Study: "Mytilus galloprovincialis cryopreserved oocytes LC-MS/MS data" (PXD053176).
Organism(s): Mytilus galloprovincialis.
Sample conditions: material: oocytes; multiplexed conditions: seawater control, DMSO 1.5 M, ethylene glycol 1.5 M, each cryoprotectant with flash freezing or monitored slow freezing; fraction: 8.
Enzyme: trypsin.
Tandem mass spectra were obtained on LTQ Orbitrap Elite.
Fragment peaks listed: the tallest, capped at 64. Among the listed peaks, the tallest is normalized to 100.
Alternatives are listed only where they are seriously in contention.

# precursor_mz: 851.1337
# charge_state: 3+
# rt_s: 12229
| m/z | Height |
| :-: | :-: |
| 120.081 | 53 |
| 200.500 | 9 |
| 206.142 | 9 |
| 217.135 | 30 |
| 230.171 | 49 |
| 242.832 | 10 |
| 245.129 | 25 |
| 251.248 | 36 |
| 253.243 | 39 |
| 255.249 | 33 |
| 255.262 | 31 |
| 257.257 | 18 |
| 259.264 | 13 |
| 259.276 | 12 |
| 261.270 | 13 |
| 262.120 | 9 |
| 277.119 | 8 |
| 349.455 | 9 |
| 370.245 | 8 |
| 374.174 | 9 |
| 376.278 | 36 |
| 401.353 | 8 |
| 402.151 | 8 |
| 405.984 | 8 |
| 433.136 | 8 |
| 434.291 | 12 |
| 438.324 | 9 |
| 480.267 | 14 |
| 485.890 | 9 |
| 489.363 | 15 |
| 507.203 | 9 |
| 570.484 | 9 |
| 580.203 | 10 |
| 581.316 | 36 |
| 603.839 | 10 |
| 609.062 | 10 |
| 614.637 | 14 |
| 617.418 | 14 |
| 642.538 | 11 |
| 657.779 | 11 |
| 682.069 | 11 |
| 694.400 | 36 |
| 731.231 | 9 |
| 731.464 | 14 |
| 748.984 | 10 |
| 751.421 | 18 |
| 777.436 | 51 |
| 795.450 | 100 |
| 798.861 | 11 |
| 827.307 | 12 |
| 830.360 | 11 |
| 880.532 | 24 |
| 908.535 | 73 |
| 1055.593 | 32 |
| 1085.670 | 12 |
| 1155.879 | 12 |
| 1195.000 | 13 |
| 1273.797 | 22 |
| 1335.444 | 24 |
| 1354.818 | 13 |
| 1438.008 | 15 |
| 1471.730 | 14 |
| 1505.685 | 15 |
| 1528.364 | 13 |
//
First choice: [+229.1629]-SYTLTLFMPFENFNQIK[+229.1629]
P(correct): 99%
PTMs: a TMT 6/10/11-plex tag on the N-terminus and a TMT 6/10/11-plex tag on K17 | Chemical formula: C115[13C]8H185N23[15N]2O31S | Calculated mass: 2550.3598 Da | Precursor error: +7.6 ppm | Share of listed intensity explained: 45% | Bonds covered: 10 of 16 | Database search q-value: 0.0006 | Order not shown by the fragments: S1-Y2, M8-F13
Fragment annotation: [(376.278, "y1"), (489.363, "y2"), (617.418, "y3"), (731.464, "y4"), (480.267, "b2"), (581.316, "b3"), (694.400, "b4"), (795.450, "b5"), (908.535, "b6"), (1055.593, "b7"), (777.436, "b5-H2O"), (880.532, "a6"), (374.174, "internal PFE"), (120.081, "imm. F"), (230.171, "tag ion")]